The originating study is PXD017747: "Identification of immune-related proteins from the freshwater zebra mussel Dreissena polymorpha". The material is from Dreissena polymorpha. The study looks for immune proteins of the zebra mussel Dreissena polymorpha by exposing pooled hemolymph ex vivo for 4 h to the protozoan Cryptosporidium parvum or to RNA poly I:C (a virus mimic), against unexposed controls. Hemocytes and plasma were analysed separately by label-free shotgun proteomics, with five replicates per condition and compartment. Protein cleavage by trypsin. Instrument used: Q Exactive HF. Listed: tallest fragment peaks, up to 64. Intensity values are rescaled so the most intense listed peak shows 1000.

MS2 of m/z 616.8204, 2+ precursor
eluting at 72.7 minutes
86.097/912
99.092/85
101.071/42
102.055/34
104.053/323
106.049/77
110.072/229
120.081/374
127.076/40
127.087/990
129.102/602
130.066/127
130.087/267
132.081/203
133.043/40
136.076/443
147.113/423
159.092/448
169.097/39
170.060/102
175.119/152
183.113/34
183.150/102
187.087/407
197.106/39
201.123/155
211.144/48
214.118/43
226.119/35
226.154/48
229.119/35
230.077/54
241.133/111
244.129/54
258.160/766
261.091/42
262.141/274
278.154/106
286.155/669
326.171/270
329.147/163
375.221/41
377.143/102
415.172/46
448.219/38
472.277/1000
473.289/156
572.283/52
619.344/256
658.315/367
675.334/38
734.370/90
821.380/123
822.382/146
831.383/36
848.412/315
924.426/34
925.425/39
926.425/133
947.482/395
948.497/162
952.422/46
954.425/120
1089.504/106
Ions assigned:
147.113,y1
262.141,y2
375.221,y3
472.277,y4
619.344,y5
734.370,y6
848.412,y7
947.482,y8
286.155,b2
129.102,y1-H2O
130.087,y1-NH3
244.129,y2-H2O
831.383,y7-NH3
258.160,a2
183.150,internal-PL-CO
201.123,internal-LD-CO
211.144,internal-PL
214.118,internal-VN
229.119,internal-LD
230.077,internal-ND
326.171,internal-PLD
329.147,internal-VND
377.143,internal-NDF
86.097,immonium L/I
120.081,immonium F
159.092,immonium W
Candidate sequences: {"VWVNDFPLDK": "secure, 99%"}
Chemical formula: C59H85N13O16
Precursor mass error: +2.0 ppm
Intensity explained: 60%
Cleavages seen: 8 of 9
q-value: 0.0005
Protein match: Uncharacterized protein (DPMN_057000, A0A9D4CUC2)
Neutral mass: 1231.626 Da